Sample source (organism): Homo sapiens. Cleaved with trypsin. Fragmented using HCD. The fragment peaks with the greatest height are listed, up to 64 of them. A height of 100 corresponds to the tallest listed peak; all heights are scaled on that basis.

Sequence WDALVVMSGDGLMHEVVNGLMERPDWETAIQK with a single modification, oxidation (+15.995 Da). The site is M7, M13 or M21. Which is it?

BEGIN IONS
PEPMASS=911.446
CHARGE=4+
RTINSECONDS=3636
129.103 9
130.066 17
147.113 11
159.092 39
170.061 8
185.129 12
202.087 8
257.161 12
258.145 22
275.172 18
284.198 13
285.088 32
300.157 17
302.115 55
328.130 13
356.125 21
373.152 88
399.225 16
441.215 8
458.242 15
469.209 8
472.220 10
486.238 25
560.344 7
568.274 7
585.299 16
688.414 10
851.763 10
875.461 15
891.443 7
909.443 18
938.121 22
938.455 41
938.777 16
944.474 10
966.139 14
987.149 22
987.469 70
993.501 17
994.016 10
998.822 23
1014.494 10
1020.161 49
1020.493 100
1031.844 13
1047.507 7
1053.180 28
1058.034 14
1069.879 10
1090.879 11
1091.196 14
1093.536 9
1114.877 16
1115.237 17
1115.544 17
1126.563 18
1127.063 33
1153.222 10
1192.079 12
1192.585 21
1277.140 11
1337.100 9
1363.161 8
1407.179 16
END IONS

Judged by y25+++ at 938.121, y20++ at 1192.079 and y22++ at 1277.140, the fit is to M7 and not to M13. Placement on M7 fits y25+++ at 938.121, y17++ at 993.501 and y19++ at 1126.563; placement on M21 does not. The modification is placed on M7, which gives WDALVVM[Oxidation]SGDGLMHEVVNGLMERPDWETAIQK.

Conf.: very strong
Peak identities: y1 at 147.113 | y2 at 275.172 | y5 at 560.344 | y7 at 875.461 | y11+++ at 458.242 | y17++ at 993.501 | y18++ at 1058.034 | y19++ at 1126.563 | y20++ at 1192.079 | y22++ at 1277.140 | y22+++ at 851.763 | y24++ at 1363.161 | y25+++ at 938.121 | y27+++ at 1020.161 | y28+++ at 1053.180 | y29+++ at 1090.879 | b2 at 302.115 | b3 at 373.152 | b4 at 486.238 | b5 at 585.299 | y1-H2O at 129.103 | y2-H2O at 257.161 | y2-NH3 at 258.145 | int AL at 185.129 | int ALV at 284.198 | int DAL at 300.157 | int DALV at 399.225 | imm(W) at 159.092 | y25+++ iso1 at 938.455 | y27+++ iso1 at 1020.493 | y19++ iso1 at 1127.063 | y20++ iso1 at 1192.585